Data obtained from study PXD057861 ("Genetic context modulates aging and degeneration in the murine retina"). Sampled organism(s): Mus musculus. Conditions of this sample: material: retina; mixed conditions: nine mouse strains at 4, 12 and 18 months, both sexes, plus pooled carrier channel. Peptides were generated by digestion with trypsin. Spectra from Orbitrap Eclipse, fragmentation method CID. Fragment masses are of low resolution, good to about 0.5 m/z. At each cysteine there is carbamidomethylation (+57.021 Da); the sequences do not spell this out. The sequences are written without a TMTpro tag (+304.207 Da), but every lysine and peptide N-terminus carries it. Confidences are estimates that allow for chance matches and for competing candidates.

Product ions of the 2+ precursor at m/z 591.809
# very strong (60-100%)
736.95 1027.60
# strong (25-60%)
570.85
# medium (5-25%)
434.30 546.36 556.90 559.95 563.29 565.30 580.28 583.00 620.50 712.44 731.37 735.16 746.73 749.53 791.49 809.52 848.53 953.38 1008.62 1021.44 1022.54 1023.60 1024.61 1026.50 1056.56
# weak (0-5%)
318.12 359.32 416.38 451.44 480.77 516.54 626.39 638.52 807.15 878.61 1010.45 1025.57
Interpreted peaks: y3 +VCR 434.30; y4 +E 563.29; y6 +VE 791.49; b3 +SVE 620.50; b4 +E 749.53; b5 +V 848.53; b6 +C 1008.62; y2-NH3 318.12; y3-H2O 416.38; y4-NH3 546.36; b4-H2O 731.37; parent-H2O^2 583.00
Possible peptides:
  SVEEVCR: moderate, 80%
  another sequence or form: very low, 20%